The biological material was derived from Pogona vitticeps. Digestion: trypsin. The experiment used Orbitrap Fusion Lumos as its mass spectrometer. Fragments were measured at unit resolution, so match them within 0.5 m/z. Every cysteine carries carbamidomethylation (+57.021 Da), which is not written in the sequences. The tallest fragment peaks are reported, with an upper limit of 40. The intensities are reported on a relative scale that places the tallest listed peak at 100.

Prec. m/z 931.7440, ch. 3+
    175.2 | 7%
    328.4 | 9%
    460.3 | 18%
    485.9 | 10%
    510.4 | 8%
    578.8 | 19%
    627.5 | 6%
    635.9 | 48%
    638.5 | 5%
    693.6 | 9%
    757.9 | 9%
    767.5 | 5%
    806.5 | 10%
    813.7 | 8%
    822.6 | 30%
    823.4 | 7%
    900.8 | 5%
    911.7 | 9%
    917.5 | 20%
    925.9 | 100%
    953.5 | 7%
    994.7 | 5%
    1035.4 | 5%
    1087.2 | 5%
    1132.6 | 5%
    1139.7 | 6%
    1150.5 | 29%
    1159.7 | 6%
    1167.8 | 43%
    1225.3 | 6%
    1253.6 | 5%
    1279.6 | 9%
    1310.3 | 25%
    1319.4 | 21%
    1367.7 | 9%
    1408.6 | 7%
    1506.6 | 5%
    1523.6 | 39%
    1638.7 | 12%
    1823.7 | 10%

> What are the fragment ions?
- 175.2: y1
- 328.4: y5++
- 460.3: b4
- 485.9: y7++
- 510.4: y4-NH3
- 578.8: y9++
- 635.9: y10++
- 638.5: y5-NH3
- 693.6: y11++
- 757.9: y12++
- 767.5: y6-NH3
- 806.5: b7
- 822.6: y13++
- 917.5: b8-NH3
- 925.9: parent-H2O+++
- 953.5: y7-NH3
- 994.7: y16++
- 1035.4: b9
- 1132.6: b10-H2O
- 1139.7: y9-NH3
- 1150.5: b10
- 1167.8: y19++
- 1225.3: y20++
- 1253.6: y10-NH3
- 1279.6: b11
- 1310.3: b22++ or y22-H2O++
- 1319.4: y22++
- 1367.7: y11-H2O
- 1408.6: b12
- 1506.6: b13-NH3
- 1523.6: b13
- 1823.7: b16

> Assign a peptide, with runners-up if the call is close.
RSTDCSVQTDEEDNGEWEQPVRR
P(correct): 99%

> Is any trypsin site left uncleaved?
2 in total, after R1 and R22.

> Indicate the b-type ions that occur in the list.
b4, b7, b9, b10, b11, b12, b13 and b16.